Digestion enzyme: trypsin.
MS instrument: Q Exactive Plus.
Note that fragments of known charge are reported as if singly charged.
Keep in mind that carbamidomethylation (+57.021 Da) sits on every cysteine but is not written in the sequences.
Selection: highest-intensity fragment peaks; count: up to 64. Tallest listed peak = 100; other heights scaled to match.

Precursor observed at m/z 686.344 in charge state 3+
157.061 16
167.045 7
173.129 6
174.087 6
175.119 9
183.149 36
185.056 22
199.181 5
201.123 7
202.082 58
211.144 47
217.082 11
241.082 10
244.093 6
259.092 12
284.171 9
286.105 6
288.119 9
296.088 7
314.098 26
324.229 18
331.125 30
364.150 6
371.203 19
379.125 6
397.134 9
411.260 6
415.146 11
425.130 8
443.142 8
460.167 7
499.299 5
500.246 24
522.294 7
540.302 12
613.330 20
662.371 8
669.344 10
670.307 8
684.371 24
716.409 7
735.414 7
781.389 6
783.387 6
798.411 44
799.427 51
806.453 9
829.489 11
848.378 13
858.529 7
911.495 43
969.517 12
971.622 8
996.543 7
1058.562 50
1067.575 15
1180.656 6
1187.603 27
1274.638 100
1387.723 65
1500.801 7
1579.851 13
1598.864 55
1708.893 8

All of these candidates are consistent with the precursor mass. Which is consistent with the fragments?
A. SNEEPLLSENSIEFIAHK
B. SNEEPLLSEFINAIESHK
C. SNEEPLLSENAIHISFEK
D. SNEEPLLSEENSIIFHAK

SNEEPLLSEFINAIESHK, option B. The counts of b and y ions that match are 12 for A, 18 for B, 11 for C and 11 for D.

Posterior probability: 0.99
Marked peaks:
y11	1274.64
y12	1387.72
b2	202.08
y14++	799.43
y9	1058.56
internal PL	211.14
y7	798.41
y8	911.50
internal PL-CO	183.15
b3	331.13
y10	1187.60
b3-NH3	314.10
y4	500.25
y6	684.37
b2-NH3	185.06
y5	613.33
y3	371.20
internal PLL	324.23
y14-H2O	1579.85
internal EE	259.09
internal PLLSE	540.30
internal SE	217.08
internal EE-H2O	241.08
y2	284.17
b4-NH3	443.14
y15-H2O	1708.89
b6	670.31
b4	460.17
y13	1500.80
internal LS	201.12
internal NE	244.09
b7	783.39
y7-NH3	781.39
internal PLLS	411.26
a2	174.09
internal SEF	364.15
internal LS-CO	173.13